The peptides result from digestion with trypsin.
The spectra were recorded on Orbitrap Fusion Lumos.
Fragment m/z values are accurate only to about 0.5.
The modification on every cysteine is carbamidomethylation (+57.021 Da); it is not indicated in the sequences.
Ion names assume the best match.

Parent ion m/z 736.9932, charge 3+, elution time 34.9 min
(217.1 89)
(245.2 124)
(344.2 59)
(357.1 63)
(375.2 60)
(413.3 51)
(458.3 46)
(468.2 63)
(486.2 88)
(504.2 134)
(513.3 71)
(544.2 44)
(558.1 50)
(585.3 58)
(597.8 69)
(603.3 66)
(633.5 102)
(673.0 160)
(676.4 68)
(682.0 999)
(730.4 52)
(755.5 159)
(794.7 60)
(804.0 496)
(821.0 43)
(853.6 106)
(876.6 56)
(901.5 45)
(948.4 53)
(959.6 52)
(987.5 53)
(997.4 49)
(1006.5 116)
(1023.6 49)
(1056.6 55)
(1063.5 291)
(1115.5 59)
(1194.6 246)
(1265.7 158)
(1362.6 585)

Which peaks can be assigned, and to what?
y(4) at 513.3, y(5) +Y at 676.4, y(8) +GSW at 1006.5, y(9) +G at 1063.5, y(10) +M at 1194.6, y(10)(2+) at 597.8, y(11) +A at 1265.7, y(11)(2+) at 633.5, y(12) +P at 1362.6, y(12)(2+) at 682.0, y(13)(2+) +F at 755.5, y(14)(2+) +P at 804.0, y(15)(2+) +V at 853.6, b(4) at 375.2, b(5) +E at 504.2, b(6) +V at 603.3, y(12)-H2O(2+) at 673.0, b(4)-H2O at 357.1, b(5)-H2O at 486.2, b(6)-H2O at 585.3

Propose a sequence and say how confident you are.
{"DGSDEVPFPAMGGSWYHQTK": 0.99}

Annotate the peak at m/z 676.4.
The peak at m/z 676.4 belongs to y(5), i.e. the last 5 residues (YHQTK), charge 1+.